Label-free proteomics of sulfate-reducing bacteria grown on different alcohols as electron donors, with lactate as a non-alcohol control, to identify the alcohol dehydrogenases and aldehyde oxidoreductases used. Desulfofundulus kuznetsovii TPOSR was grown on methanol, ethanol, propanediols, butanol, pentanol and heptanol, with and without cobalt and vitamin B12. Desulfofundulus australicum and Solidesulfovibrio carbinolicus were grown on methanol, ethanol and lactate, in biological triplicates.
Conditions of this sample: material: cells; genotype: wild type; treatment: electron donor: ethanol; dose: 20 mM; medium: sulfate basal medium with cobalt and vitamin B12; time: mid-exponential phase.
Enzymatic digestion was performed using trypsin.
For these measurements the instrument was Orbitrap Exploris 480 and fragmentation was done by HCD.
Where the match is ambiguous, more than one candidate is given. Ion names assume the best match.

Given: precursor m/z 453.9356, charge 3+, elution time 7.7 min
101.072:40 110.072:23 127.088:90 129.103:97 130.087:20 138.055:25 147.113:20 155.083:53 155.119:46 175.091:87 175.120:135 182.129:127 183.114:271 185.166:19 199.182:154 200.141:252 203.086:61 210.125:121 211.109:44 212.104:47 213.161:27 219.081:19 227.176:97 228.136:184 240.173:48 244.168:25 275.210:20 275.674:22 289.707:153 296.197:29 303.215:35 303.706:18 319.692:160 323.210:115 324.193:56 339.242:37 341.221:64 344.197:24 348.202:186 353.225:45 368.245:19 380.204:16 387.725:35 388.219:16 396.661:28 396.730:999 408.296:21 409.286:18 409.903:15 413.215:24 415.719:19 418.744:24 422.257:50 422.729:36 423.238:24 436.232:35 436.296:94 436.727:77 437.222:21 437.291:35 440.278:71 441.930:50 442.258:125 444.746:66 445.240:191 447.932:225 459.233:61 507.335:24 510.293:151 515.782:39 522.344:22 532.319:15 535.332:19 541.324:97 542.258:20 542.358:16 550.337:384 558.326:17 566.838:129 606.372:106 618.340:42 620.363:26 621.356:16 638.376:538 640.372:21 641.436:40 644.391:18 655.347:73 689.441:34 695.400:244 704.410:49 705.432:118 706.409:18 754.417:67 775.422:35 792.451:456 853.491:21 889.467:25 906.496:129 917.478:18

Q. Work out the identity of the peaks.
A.
175.12 y1
303.22 y2
440.28 y3
541.32 y4
638.38 y5
319.69 y5++
695.40 y6
348.20 y6++
792.45 y7
396.73 y7++
906.50 y8
510.29 y9++
566.84 y10++
228.14 b2
341.22 b3
620.36 y5-H2O
621.36 y5-NH3
775.42 y7-NH3
387.73 y7-H2O++
388.22 y7-NH3++
889.47 y8-NH3
444.75 y8-H2O++
445.24 y8-NH3++
558.33 y10-NH3++
210.13 b2-H2O
211.11 b2-NH3
323.21 b3-H2O
324.19 b3-NH3
436.30 b4-H2O
550.34 b5-H2O
704.41 b7-H2O
101.07 a1
200.14 a2
447.93 precursor-H2O+++
127.09 internal-PG-CO
155.08 internal-PG
185.17 internal-VI-CO
199.18 internal-II-CO
212.10 internal-NP
213.16 internal-VI
227.18 internal-II
618.34 internal-PGPTHK
110.07 Imm-H

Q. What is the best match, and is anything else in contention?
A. QVIINPGPTHKR 99%